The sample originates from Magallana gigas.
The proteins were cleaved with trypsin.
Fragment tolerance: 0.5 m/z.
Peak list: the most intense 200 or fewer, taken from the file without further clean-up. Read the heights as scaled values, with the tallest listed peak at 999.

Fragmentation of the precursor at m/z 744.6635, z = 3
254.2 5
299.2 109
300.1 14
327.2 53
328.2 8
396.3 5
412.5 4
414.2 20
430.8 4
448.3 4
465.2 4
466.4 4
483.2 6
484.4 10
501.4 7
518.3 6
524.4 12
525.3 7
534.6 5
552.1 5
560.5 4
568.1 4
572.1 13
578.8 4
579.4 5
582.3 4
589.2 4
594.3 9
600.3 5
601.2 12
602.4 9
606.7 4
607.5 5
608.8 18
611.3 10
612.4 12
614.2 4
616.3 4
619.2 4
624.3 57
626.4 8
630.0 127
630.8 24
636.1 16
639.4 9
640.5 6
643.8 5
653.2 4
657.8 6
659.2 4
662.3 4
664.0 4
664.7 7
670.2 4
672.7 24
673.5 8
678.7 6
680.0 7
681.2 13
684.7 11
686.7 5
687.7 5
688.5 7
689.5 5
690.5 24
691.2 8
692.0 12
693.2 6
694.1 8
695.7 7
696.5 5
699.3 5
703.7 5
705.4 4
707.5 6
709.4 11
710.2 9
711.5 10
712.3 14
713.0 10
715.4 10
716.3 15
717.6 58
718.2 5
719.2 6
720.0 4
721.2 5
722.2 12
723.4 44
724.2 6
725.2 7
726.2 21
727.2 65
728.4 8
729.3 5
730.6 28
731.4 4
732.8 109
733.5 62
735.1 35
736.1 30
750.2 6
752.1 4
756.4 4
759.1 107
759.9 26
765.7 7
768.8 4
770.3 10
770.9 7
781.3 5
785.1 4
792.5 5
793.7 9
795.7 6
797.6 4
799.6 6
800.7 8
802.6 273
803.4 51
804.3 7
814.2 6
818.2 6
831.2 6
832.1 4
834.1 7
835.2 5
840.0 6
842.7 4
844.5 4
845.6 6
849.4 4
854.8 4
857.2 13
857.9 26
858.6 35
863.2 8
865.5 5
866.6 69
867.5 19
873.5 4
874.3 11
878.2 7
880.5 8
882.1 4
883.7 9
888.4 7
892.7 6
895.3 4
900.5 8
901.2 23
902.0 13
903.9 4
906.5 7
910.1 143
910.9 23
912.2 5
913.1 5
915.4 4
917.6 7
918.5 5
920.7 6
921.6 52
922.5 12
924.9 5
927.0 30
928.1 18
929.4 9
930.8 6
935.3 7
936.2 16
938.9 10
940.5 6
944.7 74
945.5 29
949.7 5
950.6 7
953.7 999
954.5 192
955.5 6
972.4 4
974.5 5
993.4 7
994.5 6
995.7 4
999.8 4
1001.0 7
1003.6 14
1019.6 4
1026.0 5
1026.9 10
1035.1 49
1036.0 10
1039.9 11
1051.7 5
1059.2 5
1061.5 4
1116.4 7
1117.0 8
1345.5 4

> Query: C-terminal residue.
That is arginine (R).

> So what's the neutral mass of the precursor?
From (m/z − 1.00728) × 3 we get 2230.969 Da.

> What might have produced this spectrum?
YYSSQSGDEM[Oxidation]TSLKDYVSR - almost certain, 99%

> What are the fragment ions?
y11++ = 672.7, y12++ +D = 730.6, y13++ +G = 759.1, y14++ +S = 802.6, y15++ +Q = 866.6, y16++ +S = 910.1, y17++ +S = 953.7, y18++ +Y = 1035.1, y18+++ = 690.5, b2 +YY = 327.2, b13++ = 733.5, y17-H2O+++ = 630.0, b11-H2O++ = 624.3, a2 = 299.2

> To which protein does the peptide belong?
Histidine kinase/HSP90-like ATPase domain-containing protein (A0A8W8HTP1), residues 477 to 495 (not unique: other genes encoding it, 7).

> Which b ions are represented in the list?
b2 and b13.

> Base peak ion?
The signal at m/z 953.7 is annotated y17++: the last 17 residues (SSQSGDEMTSLKDYVSR), charge 2+.